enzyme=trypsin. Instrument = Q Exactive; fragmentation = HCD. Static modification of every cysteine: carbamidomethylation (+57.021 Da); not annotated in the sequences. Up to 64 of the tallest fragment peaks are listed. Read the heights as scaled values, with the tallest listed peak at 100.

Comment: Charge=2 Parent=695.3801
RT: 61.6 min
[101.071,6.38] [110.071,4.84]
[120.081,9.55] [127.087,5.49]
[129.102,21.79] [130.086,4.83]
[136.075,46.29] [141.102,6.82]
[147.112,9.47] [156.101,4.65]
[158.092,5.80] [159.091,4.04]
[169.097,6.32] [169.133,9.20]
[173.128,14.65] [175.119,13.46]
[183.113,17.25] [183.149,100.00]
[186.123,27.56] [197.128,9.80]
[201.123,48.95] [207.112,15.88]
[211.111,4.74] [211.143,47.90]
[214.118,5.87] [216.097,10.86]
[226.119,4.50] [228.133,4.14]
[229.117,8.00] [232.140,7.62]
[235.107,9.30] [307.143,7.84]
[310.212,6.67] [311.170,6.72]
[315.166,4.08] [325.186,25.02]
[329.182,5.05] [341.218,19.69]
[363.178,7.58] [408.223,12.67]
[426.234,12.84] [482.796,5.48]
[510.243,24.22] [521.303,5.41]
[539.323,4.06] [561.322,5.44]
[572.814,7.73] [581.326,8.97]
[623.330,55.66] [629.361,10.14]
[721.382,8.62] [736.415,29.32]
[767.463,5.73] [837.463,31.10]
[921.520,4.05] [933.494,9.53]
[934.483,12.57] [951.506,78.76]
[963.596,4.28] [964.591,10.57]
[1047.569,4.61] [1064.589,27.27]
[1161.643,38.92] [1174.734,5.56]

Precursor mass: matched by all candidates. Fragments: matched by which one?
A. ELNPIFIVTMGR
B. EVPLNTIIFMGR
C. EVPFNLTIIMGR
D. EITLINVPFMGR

Option B. Looking at matched b and y ions, we get 3 for A, 12 for B, 7 for C and 5 for D.

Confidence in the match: secure, 99%
Peak assignments:
y1	175.119
y2	232.140
y3	363.178
y4	510.243
y5	623.330
y6	736.415
y7	837.463
y8	951.506
y9	1064.589
y10	1161.643
y10 2+	581.326
b2	229.117
y1-NH3	158.092
y8-H2O	933.494
y8-NH3	934.483
y9-NH3	1047.569
y10-NH3 2+	572.814
a2	201.123
internal VP-CO	169.133
internal PL-CO	183.149
internal VP	197.128
internal PL	211.143
internal NT	216.097
internal LN	228.133
internal VPL	310.212
internal PLN	325.186
internal LNT	329.182
internal PLNT	426.234
imm F	120.081
Further peaks fit a co-eluting peptide: NVPLPVIAELPPK, 2+, precursor 693.92. Ions: y1 147.112, b2 214.118, b3 311.170, y3 341.218, b5 521.303, y7 767.463